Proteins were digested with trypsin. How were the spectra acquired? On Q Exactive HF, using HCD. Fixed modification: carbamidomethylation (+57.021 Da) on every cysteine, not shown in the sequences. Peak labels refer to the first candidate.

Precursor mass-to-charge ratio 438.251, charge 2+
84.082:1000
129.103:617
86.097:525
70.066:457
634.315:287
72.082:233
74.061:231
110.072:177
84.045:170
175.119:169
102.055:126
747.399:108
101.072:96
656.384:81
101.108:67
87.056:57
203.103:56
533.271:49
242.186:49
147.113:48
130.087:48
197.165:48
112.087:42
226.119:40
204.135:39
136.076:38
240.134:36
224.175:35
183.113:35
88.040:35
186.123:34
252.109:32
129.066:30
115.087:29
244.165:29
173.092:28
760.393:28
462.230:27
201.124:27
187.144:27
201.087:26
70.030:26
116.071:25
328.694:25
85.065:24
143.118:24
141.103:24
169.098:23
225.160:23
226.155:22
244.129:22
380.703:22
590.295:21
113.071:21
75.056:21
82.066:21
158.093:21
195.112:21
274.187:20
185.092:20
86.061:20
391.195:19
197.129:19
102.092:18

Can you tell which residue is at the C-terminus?
Arginine, R.

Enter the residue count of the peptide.
Residue count: 8.

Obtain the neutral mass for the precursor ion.
With 1.00728 as the proton mass, (m/z − 1.00728) × 2 = 874.487 Da.

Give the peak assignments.
175.119 is y1, 391.195 is y3, 462.230 is y4, 533.271 is y5, 634.315 is y6, 747.399 is y7, 242.186 is b2, 158.093 is y1-NH3, 224.175 is b2-H2O, 225.160 is b2-NH3, 101.108 is a1, 226.119 is internal TAA-H2O, 244.129 is internal TAA, 74.061 is imm T, 84.082 is imm K-NH3, 86.097 is imm L/I, 88.040 is imm D, 112.087 is imm R-NH3

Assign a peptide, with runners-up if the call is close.
KLTAATDR
Confidence in the match: firm, 99%
Could also be: n/a

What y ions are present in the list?
y1, y3, y4, y5, y6 and y7.

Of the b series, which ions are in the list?
b2.

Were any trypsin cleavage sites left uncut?
After K1; 1 in total.